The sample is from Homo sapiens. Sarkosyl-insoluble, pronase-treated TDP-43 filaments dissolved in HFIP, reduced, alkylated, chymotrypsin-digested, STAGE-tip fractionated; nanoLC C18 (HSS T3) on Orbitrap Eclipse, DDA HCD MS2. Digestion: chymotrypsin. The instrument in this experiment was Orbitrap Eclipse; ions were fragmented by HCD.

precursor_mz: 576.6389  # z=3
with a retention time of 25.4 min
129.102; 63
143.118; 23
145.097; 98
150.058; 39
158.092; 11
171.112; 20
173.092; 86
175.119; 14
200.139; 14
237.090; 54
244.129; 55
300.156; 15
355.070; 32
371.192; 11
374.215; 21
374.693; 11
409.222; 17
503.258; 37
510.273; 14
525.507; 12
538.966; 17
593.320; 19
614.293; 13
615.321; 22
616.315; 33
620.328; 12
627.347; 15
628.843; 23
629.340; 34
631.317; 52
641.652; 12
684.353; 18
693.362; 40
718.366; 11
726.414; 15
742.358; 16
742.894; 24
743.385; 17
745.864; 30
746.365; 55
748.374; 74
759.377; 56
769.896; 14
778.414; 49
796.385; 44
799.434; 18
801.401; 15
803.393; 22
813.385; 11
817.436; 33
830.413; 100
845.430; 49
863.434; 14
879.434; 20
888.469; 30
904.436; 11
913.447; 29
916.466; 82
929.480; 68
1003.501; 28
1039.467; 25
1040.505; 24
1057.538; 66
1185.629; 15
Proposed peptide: TAAVEAKQVAQQEAQR
Probability correct: 99%
Molecular formula: C71H122N24O26 | Precursor error: -0.8 ppm | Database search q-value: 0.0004 | From protein: Prohibitin-2 (PHB2, Q99623) | Precursor neutral mass: 1726.895 Da | Order taken from the database: T1-A2, A14-Q15
Fragment matches: 830.413 is y7, 145.097 is a2, 173.092 is b2, 929.480 is y8, 1057.538 is y9, 759.377 is y6, 244.129 is b3, 631.317 is y5, 778.414 is y14^2+, 693.362 is y12^2+, 503.258 is y4, 629.340 is y11^2+ isotope, 1040.505 is y9-17, 742.894 is y13^2+, 628.843 is y11^2+, 143.118 is int. AV-28, 374.215 is y3, 171.112 is int. AV, 593.320 is y10^2+, 799.434 is b8, 684.353 is y12-18^2+, 1185.629 is y10, 300.156 is int. AVE, 175.119 is y1, 200.139 is int. AK, 769.896 is y14-17^2+, 614.293 is y5-17, 620.328 is y11-17^2+, 158.092 is y1-17, 813.385 is y7-17, 371.192 is int. AAVE